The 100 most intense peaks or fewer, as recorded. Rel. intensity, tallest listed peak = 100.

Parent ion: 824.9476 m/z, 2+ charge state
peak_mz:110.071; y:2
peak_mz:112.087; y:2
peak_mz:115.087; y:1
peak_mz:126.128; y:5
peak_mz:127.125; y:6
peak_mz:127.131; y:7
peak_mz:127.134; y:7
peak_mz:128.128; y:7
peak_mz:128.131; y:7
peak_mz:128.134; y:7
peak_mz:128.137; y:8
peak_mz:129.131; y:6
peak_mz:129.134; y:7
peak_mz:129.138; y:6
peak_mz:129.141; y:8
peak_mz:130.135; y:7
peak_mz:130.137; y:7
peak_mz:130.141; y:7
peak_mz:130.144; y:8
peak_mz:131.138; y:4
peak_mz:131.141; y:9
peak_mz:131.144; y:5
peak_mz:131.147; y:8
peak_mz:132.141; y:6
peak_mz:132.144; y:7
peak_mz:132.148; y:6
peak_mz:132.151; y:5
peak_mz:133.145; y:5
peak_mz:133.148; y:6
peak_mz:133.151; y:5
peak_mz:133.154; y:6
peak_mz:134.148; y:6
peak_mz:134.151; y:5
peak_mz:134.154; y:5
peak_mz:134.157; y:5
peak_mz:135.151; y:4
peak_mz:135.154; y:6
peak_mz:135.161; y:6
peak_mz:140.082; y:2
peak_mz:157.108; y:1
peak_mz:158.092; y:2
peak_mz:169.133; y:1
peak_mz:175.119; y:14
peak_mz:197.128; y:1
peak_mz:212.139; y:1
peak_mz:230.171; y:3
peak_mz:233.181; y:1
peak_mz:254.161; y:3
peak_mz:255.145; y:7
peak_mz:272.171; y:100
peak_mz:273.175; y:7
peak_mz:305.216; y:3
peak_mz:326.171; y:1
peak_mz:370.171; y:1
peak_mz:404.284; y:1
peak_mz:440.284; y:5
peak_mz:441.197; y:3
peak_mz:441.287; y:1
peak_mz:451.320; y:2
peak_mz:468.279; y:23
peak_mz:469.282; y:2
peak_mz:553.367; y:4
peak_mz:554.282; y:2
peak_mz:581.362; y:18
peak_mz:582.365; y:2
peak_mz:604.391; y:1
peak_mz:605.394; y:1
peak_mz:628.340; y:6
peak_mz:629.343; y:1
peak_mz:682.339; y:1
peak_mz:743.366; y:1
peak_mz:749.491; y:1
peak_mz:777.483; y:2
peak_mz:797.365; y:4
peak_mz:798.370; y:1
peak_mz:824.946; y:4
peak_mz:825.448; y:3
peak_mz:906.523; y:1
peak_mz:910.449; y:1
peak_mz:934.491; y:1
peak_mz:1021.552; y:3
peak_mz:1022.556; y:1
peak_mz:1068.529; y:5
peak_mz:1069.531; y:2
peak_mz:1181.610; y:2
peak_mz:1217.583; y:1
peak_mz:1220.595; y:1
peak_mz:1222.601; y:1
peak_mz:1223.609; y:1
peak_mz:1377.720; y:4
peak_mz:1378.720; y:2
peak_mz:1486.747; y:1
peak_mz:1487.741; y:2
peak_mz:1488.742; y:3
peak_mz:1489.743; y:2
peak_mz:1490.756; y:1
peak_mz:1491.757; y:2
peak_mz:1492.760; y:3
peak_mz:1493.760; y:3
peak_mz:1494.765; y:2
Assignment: [TMTpro]-YIPVEDLQDPR, 99%
PTMs: a TMTpro tag on the N-terminus; Molecular formula: C68[13C]7H118N16[15N]2O23; Calculated monoisotopic mass: 1647.8793 Da; Order taken from the database: P3-V4, L7-D9
Annotation: y1+ (175.119), y2+ (272.171), y5+ (628.340), y6+ (743.366), y9+ (1068.529), y10+ (1181.610), b1+ (468.279), b2+ (581.362), b4+ (777.483), b5+ (906.523), b6+ (1021.552), b9+ (1377.720), y1-H2O+ (157.108), y1-NH3+ (158.092), y2-H2O+ (254.161), y2-NH3+ (255.145), y3-NH3+ (370.171), a1+ (440.284), a2+ (553.367), a4+ (749.491), prec++ (824.946), int. PV-CO (169.133), int. PV (197.128), int. PVE (326.171), int. PVED (441.197), int. PVEDL (554.282), int. PVEDLQ (682.339), immonium R-NH3 (112.087), tag ion (305.216), reporter ion (126.128), reporter ion (127.125), reporter ion (127.131), reporter ion (127.134), reporter ion (128.128), reporter ion (128.131), reporter ion (128.134), reporter ion (128.137), reporter ion (129.131), reporter ion (129.134), reporter ion (129.138), reporter ion (129.141), reporter ion (130.135), reporter ion (130.137), reporter ion (130.141), reporter ion (130.144), reporter ion (131.138), reporter ion (131.141), reporter ion (131.144), reporter ion (131.147), reporter ion (132.141), reporter ion (132.144), reporter ion (132.148), reporter ion (132.151), reporter ion (133.145), reporter ion (133.148), reporter ion (133.151), reporter ion (133.154), reporter ion (134.148), reporter ion (134.151), reporter ion (134.154), reporter ion (134.157), reporter ion (135.151), reporter ion (135.154), reporter ion (135.161), y2+ isotope (273.175), a1+ isotope (441.287), b1+ isotope (469.282), b2+ isotope (582.365), y5+ isotope (629.343), prec++ isotope (825.448), b6+ isotope (1022.556), y9+ isotope (1069.531), b9+ isotope (1378.720)

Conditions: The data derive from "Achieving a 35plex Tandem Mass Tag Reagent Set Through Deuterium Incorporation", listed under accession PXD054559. Taxonomy: Homo sapiens. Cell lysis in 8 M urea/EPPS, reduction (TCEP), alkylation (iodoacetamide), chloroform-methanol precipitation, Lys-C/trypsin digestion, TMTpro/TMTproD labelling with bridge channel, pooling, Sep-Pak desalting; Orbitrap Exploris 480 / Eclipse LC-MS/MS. Recorded for this sample: material: cells. The sample was digested using trypsin. The experiment used HCD for fragmentation.